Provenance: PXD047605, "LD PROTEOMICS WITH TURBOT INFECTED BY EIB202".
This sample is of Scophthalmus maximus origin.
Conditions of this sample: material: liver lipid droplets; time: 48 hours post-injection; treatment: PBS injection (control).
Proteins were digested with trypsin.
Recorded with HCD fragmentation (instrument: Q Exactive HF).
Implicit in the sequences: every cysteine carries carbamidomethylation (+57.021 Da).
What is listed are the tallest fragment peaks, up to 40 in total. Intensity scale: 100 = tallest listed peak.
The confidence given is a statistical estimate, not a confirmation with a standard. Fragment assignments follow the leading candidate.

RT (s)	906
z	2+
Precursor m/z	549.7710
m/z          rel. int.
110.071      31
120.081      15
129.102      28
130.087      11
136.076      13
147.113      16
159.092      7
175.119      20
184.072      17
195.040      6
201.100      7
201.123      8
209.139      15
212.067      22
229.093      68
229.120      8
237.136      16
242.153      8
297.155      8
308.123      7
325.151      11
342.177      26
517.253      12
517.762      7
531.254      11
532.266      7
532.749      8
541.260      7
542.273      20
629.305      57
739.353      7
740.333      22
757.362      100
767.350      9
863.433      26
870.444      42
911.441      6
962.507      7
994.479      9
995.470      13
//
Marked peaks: 175.12: y1 +R, 542.27: y4 +GFY, 629.31: y5 +S, 757.36: y6 +Q, 870.44: y7 +I, 229.09: b2 +NN, 342.18: b3 +I, 739.35: y6-18, 740.33: y6-17, 212.07: b2-17, 325.15: b3-17, 201.10: a2, 541.26: precursor-17^2, 120.08: Imm-F, 136.08: Imm-Y
Shortlist:
1. NNIQSGFYR (prob. 99%)
Mods: none
Elemental formula: C48H71N15O15
Calculated monoisotopic mass: 1097.5254 Da
Intensity explained: 59%
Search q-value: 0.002
Neutral mass: 1097.527 Da
Specificity: one end was not made by the enzyme